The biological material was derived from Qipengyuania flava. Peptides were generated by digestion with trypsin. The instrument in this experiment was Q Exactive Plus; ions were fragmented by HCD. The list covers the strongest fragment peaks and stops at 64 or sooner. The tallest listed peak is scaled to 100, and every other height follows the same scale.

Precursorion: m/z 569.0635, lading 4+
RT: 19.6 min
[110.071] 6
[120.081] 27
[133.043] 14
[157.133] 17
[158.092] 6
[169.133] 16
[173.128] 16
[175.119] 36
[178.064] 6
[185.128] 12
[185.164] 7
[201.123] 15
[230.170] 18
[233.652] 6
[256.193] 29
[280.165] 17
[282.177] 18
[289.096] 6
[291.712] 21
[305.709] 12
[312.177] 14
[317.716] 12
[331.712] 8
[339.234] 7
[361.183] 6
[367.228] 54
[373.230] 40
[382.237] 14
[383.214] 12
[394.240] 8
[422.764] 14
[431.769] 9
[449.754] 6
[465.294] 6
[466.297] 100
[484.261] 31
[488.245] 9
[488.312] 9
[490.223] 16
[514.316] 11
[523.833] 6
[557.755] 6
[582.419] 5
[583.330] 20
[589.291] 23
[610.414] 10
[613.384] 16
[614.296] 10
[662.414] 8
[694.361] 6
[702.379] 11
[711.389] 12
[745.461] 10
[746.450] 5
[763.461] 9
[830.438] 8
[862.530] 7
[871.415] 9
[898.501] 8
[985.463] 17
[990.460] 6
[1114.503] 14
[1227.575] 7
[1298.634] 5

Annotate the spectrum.
b2 = 466.297 | b1 = 367.228 | b5-18^2 = 373.230 | y1 = 175.119 | y4 = 484.261 | y5 = 583.330 | b3^2 = 282.177 | tag ion = 230.170 | y8 = 985.463 | internal LA-28 = 157.133 | internal VT-28 = 173.128 | internal VT = 201.123 | y2 = 312.177 | b6-18^2 = 422.764 | imm(C(cam)) = 133.043 | b5^2 = 382.237 | y9 = 1114.503 | y3 = 383.214 | y6 = 711.389 | internal LA = 185.128 | b5-18 = 745.461 | y10^2 = 614.296 | b5 = 763.461 | b6^2 = 431.769 | b7^2 = 488.312 | y7 = 871.415 | b4 = 662.414 | b4^2 = 331.712 | b6 = 862.530 | a1 = 339.234 | y10 = 1227.575 | y1-17 = 158.092 | imm(H) = 110.071 | b8^2 = 523.833 | internal C[Carbamidomethyl]Q = 289.096 | y9^2 = 557.755 | y6-17 = 694.361 | b2^2 = 233.652 | y11 = 1298.634

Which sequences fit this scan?
[TMT6plex]-HVPVTVLALENC[Carbamidomethyl]QVTAHR
Confidence: 99%
Close rivals: none found

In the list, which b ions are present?
b1, b2, b3, b4, b5, b6, b7 and b8.

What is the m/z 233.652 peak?
That peak, m/z 233.652, is b2^2: the first 2 residues (HV), charge 2+.

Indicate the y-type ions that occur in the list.
y1, y2, y3, y4, y5, y6, y7, y8, y9, y10 and y11.